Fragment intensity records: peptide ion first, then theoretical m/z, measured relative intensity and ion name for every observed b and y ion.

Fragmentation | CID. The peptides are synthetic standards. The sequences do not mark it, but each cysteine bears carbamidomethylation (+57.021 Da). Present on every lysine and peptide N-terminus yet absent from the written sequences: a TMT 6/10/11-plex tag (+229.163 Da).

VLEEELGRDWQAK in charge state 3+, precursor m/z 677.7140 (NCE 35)
601.85=1.000 "y8^2"
851.95=0.830 "y12^2"
635.85=0.810 "b9^2"
829.45=0.530 "b5"
761.45=0.380 "y4"
376.28=0.370 "y1"
571.37=0.300 "b3"
329.24=0.280 "b1"
730.89=0.280 "y10^2"
447.31=0.270 "y2"
666.37=0.270 "y9^2"
700.41=0.230 "b4"
828.43=0.210 "b12^2"
578.33=0.200 "b8^2"
876.48=0.190 "y5"
792.91=0.180 "b11^2"
795.41=0.170 "y11^2"
575.37=0.150 "y3"
442.32=0.140 "b2"
942.53=0.140 "b6"
545.30=0.120 "y7^2"
1270.68=0.080 "b9"
728.89=0.050 "b10^2"
999.56=0.050 "b7"
516.79=0.030 "y6^2"
438.74=0.010 "y5^2"

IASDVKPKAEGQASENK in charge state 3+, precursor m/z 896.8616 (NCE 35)
864.04=1.000 "b10^2"
808.95=0.280 "y11^2"
616.35=0.270 "b4"
1037.12=0.270 "y13^2"
799.52=0.130 "b9^2"
962.51=0.130 "y7"
1173.67=0.120 "y16^2"
1072.68=0.110 "b6"
764.00=0.090 "b8^2"
987.58=0.080 "y12^2"
992.10=0.080 "b13^2"
1616.90=0.080 "y11"
490.32=0.070 "y2"
536.84=0.070 "b6^2"
715.42=0.070 "b5"
777.43=0.070 "y5"
1138.15=0.070 "y15^2"
1094.63=0.060 "y14^2"
1100.13=0.060 "b15^2"
706.39=0.050 "y4"
1091.55=0.050 "y8"
343.25=0.040 "b1"
956.58=0.040 "b12^2"
1035.61=0.040 "b14^2"
1157.15=0.040 "b16^2"
1162.59=0.040 "y9"
376.28=0.030 "y1"
414.29=0.030 "b2"
619.36=0.030 "y3"
501.32=0.020 "b3"
585.37=0.020 "b7^2"
760.43=0.020 "y10^2"
905.49=0.020 "y6"
1169.73=0.010 "b7"

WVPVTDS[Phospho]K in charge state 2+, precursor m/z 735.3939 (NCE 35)
515.32=1.000 "b2"
955.47=0.530 "y6"
376.28=0.460 "y1"
927.51=0.420 "b6"
416.25=0.400 "b1"
858.42=0.330 "y5"
543.27=0.240 "y2"
711.44=0.180 "b4"
1054.54=0.120 "y7"
658.30=0.100 "y3"
759.35=0.080 "y4"
812.49=0.060 "b5"
1094.51=0.060 "b7"
478.24=0.030 "y6^2"
527.77=0.030 "y7^2"
612.37=0.020 "b3"
429.71=0.010 "y5^2"